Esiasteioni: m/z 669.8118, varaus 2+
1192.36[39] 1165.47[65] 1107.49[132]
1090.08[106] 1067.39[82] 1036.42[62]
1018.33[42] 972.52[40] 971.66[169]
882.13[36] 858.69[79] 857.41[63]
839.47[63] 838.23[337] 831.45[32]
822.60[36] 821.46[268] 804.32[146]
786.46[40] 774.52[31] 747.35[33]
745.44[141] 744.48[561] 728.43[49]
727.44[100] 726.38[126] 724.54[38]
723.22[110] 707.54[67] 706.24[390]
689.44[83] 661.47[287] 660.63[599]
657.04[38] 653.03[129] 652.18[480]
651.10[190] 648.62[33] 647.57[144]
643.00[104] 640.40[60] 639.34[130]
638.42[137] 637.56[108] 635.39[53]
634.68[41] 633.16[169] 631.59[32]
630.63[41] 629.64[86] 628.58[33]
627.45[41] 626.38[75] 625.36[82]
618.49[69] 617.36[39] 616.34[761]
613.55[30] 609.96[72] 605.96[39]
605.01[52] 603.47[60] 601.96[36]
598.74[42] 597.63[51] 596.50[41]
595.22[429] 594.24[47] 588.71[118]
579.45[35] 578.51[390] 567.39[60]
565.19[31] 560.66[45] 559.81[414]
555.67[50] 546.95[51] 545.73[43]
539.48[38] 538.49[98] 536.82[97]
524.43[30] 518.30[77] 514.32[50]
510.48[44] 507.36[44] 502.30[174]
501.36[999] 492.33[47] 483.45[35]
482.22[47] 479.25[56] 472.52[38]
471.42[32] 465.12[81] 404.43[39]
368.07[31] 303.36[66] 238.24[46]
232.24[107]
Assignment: GYM[Oxidation]NLQDPTAGR
ID confidence: very high, 99%
Could also be: nothing close
Elemental formula: C55H87N17O20S | Theoretical neutral mass: 1337.6034 Da | Measured neutral mass: 1337.609 Da
Interpreted peaks: 232.24 [y2], 303.36 [y3], 404.43 [y4], 501.36 [y5], 616.34 [y6], 744.48 [y7], 857.41 [y8], 971.66 [y9], 559.81 [y10++], 368.07 [b3], 482.22 [b4], 595.22 [b5], 723.22 [b6], 838.23 [b7], 1036.42 [b9], 1107.49 [b10], 726.38 [y7-H2O], 465.12 [b4-NH3], 706.24 [b6-NH3], 821.46 [b7-NH3], 567.39 [a5], 660.63 [prec-H2O++], 502.30 [y5 iso1], 617.36 [y6 iso1], 745.44 [y7 iso1], 822.60 [b7-NH3 iso1], 972.52 [y9 iso1]

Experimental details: The biological source of the sample is Serendipita vermifera MAFF 305830. Sample conditions: method: 2D LC-MS/MS, LTQ Orbitrap. The proteins had been digested by trypsin. Fragment tolerance: 0.5 m/z.